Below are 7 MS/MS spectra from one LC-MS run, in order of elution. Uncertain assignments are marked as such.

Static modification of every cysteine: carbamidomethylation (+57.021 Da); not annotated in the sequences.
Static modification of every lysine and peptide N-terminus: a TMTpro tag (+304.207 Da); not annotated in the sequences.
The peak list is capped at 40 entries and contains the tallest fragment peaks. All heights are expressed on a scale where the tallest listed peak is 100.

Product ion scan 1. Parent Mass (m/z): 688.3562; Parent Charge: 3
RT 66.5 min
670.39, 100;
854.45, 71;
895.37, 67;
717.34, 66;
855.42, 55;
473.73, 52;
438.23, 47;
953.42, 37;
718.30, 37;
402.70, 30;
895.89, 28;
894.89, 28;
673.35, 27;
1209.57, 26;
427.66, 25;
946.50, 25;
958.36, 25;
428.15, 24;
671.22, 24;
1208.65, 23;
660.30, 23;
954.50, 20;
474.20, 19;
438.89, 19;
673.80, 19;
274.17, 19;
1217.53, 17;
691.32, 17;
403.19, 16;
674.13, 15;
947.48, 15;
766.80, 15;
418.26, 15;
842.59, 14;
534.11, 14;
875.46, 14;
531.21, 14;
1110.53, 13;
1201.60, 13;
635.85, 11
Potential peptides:
- ADAELAAYVHGEAGEVR at M+1 - 99%
Interpreted peaks: y(2) = 274.17, b(5)(2+) = 402.70, y(3) = 403.19, y(8)(2+) = 427.66, b(6)(2+) = 438.23, b(7)(2+) = 473.73, y(5) = 531.21, y(6) = 660.30, b(10)(2+) = 673.80, b(4) = 691.32, y(7) = 717.34, y(7) 13C = 718.30, b(12)(2+) = 766.80, y(8) = 854.45, b(6) = 875.46, b(15)(2+) = 895.37, b(7) = 946.50, b(7) 13C = 947.48, y(9) = 953.42, y(9) 13C = 954.50, b(9) = 1208.65

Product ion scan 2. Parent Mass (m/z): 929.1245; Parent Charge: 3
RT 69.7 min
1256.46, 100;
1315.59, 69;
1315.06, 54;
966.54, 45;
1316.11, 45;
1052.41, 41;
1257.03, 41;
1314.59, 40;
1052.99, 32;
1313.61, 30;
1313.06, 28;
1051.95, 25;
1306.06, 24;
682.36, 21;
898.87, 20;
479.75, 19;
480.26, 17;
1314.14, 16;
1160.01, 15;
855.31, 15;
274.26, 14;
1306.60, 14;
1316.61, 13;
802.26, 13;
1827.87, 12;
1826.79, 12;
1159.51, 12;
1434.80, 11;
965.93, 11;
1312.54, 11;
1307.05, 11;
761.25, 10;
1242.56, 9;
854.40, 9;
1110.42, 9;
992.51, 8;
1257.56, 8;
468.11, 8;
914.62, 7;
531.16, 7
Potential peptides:
- YVDGDTATVWVEADRPCAAEVR at M+1 - 90%
Interpreted peaks: y(2) = 274.26, b(1) = 468.11, y(8)(2+) = 479.75, b(3) = 682.36, y(7) = 802.26, b(5) = 854.40, y(17)(2+) = 965.93, y(19)(2+) = 1052.41, y(21)(2+) = 1159.51, b(20)(2+) = 1256.46, b(21)(2+) = 1306.06, b(14) = 1826.79, b(14) 13C = 1827.87

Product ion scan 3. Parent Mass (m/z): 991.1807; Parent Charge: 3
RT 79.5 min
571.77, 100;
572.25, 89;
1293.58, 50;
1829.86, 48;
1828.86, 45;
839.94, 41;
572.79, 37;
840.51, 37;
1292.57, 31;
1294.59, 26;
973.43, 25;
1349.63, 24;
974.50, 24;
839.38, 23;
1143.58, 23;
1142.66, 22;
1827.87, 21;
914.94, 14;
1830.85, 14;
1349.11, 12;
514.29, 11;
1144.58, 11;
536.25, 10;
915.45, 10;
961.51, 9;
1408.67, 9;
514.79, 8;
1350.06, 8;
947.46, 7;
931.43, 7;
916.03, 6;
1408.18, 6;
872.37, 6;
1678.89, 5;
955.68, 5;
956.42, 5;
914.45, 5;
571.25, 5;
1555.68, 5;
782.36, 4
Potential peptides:
- LSGPRPDDPPLIDPNYLGEETDVR at M+2 - 55%
Interpreted peaks: b(7)(2+) = 514.29, b(8)(2+) = 571.77, b(12)(2+) = 782.36, b(13)(2+) = 839.94, y(16)(2+) = 914.94, b(8) = 1142.66, y(11) = 1292.57, b(22)(2+) = 1349.11, y(16) = 1827.87

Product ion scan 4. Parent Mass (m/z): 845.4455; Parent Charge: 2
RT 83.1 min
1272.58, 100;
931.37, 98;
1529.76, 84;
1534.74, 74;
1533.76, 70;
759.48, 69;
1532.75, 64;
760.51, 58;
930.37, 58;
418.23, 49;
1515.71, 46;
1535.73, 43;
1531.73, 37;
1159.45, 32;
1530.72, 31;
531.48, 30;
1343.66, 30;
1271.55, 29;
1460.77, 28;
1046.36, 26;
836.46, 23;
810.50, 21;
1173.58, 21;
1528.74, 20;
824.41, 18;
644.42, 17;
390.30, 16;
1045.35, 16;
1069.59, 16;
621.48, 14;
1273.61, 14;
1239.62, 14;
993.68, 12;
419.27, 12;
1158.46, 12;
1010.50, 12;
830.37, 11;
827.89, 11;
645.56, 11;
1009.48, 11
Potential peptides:
- LLLDAYGYEGDR at M+1 - 99%
Interpreted peaks: a(1) = 390.30, b(1) = 418.23, b(1) 13C = 419.27, b(2) = 531.48, b(3) = 644.42, b(4) = 759.48, b(5) = 830.37, y(8) = 930.37, b(6) = 993.68, y(9) = 1045.35, y(10) = 1158.46, y(11) = 1271.55

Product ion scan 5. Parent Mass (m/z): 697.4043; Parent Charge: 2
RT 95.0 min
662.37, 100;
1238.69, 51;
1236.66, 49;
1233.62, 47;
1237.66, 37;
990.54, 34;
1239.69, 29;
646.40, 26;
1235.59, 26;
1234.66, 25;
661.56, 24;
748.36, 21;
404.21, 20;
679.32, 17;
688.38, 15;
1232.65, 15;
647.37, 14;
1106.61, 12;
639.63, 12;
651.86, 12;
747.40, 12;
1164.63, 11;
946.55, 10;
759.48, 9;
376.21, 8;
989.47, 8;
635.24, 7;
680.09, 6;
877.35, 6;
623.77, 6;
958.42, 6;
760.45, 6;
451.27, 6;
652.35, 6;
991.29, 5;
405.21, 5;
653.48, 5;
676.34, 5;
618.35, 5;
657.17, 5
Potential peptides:
- VLELWCLR at M+1 - 30%
Interpreted peaks: a(1) = 376.21, b(1) = 404.21, b(1) 13C = 405.21, a(3) = 618.35, b(3) = 646.40, b(3) 13C = 647.37, y(5) = 747.40, b(4) = 759.48, y(7) = 989.47

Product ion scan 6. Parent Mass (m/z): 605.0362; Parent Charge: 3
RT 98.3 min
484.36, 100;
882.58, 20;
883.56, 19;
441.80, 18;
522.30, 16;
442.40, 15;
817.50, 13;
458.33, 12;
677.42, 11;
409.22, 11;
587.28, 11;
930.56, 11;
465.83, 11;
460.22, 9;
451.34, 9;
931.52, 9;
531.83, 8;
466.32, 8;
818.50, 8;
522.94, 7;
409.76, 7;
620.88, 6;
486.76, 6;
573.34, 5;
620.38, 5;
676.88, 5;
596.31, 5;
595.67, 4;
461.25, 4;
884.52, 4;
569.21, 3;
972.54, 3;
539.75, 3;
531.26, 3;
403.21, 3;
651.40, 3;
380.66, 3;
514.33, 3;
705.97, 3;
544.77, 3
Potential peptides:
- IAAEAGLPLVIGDLR at M+1 - 90%
Interpreted peaks: y(3) = 403.21, b(6)(2+) = 409.22, y(8)(2+) = 441.80, y(4) = 460.22, b(7)(2+) = 465.83, b(8)(2+) = 514.33, y(5) = 573.34, b(10)(2+) = 620.38, b(11)(2+) = 677.42, b(6) = 817.50, b(6) 13C = 818.50, y(8) = 882.58, b(7) = 930.56

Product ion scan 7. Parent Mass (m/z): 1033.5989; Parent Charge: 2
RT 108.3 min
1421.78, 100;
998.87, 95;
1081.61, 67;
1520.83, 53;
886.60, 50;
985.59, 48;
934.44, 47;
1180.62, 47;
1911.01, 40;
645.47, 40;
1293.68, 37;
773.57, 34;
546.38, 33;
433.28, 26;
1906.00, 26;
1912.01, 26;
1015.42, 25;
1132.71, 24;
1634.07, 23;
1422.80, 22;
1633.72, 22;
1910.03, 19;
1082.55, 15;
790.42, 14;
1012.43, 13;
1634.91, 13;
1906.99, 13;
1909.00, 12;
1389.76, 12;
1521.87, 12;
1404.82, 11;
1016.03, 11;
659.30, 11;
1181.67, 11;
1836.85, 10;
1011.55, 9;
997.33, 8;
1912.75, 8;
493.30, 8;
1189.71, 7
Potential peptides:
- QLVQLVFGSMAAQTLR - 90%
Interpreted peaks: b(1) = 433.28, b(2) = 546.38, b(3) = 645.47, y(6) = 659.30, b(4) = 773.57, y(7) = 790.42, b(5) = 886.60, y(9) = 934.44, b(6) = 985.59, y(10) = 1081.61, y(10) 13C = 1082.55, b(7) = 1132.71, y(11) = 1180.62, y(11) 13C = 1181.67, b(8) = 1189.71, y(12) = 1293.68, b(10)-H2O = 1389.76, y(13)-NH3 = 1404.82, y(13) = 1421.78, y(13) 13C = 1422.80, y(14) = 1520.83, y(14) 13C = 1521.87, y(15) = 1634.07, y(15) 13C = 1634.91

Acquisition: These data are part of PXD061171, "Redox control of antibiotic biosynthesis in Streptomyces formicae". Sampled organism(s): Streptomyces formicae. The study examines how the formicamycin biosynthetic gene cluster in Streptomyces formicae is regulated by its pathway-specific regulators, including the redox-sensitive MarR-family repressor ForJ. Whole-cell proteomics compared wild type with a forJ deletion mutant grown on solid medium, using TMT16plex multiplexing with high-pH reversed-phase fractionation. Sample conditions: material: whole-cell biomass; medium: SFM agar; time: 5 days growth. Digestion was done with trypsin. Spectra from Orbitrap Eclipse, fragmentation method CID. Low-resolution MS/MS; allow 0.5 m/z on fragment masses.